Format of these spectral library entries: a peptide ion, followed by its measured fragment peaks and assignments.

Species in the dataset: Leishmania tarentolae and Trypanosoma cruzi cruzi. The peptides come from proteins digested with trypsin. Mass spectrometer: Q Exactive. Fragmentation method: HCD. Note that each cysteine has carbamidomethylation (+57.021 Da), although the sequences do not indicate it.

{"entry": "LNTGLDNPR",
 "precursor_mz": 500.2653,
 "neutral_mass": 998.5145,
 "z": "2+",
 "mz_array": [70.030,70.066,72.081,74.061,84.045,84.081,86.097,87.056,88.040,91.055,97.675,101.072,107.603,110.072,112.087,119.049,129.102,130.087,131.119,136.065,136.076,141.102,147.113,159.093,166.657,175.119,178.087,183.113,188.104,189.088,200.140,211.108,216.098,223.108,228.135,244.166,251.103,255.146,272.173,297.157,324.145,329.182,361.183,369.179,386.215,484.213,544.210,596.548,614.328,614.704,657.301,671.349,676.365,728.369,754.383,769.792,772.398,782.377,799.365,868.428,869.423,886.434,899.740,901.612],
 "intensity_array": [14,132,17,47,59,56,1000,53,30,27,71,14,14,51,25,37,66,30,18,24,711,24,35,22,17,90,40,115,30,16,70,120,38,42,222,73,16,26,69,16,26,19,23,31,123,14,20,14,60,15,19,187,24,20,28,15,231,20,15,17,22,53,15,16],
 "label": ["","imm. P","","imm. T","","","imm. L/I","imm. N","imm. D","","","","","","imm. R-NH3","","","","","","","","","","","y1","","","internal-NT-CO","","a2","b2-NH3","internal-NT","","b2","","","y2-NH3","y2","","","b3","","b4-NH3","y3","y4-NH3","","","y5","","","y6","","","y7-H2O","","y7","","","y8-H2O","","y8","",""]}
Probability: 99%

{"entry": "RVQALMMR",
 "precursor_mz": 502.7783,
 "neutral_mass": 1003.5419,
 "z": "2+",
 "mz_array": [70.066,71.050,72.082,74.061,84.045,84.081,86.097,86.102,88.076,97.676,101.072,104.053,110.072,112.087,113.071,115.087,116.071,120.081,129.102,131.082,140.082,141.066,141.102,157.108,158.092,159.076,159.113,167.055,169.134,174.070,175.119,197.128,204.134,211.156,235.093,239.150,253.093,254.150,284.124,289.132,299.060,306.158,341.193,369.227,415.035,420.173,455.271,494.265,506.274,540.358,551.329,568.356,621.322,625.005,634.361,671.402,682.366,699.395,749.380,785.409,802.441,830.437,848.453,945.492],
 "intensity_array": [791,52,122,54,63,81,1000,48,38,118,64,645,533,250,65,166,102,72,115,64,50,65,49,207,214,75,162,104,103,75,987,50,87,164,52,53,47,89,53,279,198,73,57,51,79,87,125,127,47,55,47,236,77,39,49,76,92,292,166,39,155,211,196,80],
 "label": ["","","imm. V","","imm. Q-NH3","","imm. L/I","","","","imm. Q","imm. M","","imm. R-NH3","","","","","","","","","","y1-H2O","y1-NH3","","","","","","y1","","","","","b2-NH3","","","","y2-NH3","","y2","b6-H2O++","","","y3-NH3","b4","precursor-NH3++","","a5","b5-NH3","b5","y5","","","a6","b6-NH3","b6","y6","","a7","b7","y7",""]}
Probability: 99%